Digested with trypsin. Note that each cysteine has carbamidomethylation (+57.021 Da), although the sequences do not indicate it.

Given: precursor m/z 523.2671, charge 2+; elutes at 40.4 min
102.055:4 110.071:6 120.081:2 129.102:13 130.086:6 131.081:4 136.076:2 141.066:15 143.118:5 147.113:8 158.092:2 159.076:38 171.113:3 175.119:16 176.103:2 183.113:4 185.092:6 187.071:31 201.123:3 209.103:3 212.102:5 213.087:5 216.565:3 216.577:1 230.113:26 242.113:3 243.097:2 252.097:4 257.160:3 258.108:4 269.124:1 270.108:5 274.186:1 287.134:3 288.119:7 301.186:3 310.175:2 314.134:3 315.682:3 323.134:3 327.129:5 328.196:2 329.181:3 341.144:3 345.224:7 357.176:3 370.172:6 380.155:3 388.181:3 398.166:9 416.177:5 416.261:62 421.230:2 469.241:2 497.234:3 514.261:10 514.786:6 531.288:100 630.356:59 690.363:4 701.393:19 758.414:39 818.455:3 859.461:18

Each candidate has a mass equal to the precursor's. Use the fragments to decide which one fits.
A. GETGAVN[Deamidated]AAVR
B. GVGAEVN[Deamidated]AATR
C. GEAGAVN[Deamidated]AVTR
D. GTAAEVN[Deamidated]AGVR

A = GETGAVN[Deamidated]AAVR.

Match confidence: 99%
Peaks accounted for:
102.055 imm(E)
143.118 internal AV-CO
158.092 y1-NH3
159.076 a2
171.113 internal AV
175.119 y1
187.071 b2
212.102 internal TGA-H2O
230.113 internal TGA
257.160 y2-NH3
258.108 internal N[Deamidated]AA
270.108 b3-H2O
274.186 y2
288.119 b3
315.682 y6++
327.129 b4-H2O
328.196 y3-NH3
329.181 internal TGAV
345.224 y3
357.176 internal AVN[Deamidated]A
388.181 a5
398.166 b5-H2O
416.177 b5
416.261 y4
421.230 y9-H2O++
497.234 b6-H2O
514.261 parent-H2O++
531.288 y5
630.356 y6
701.393 y7
758.414 y8
859.461 y9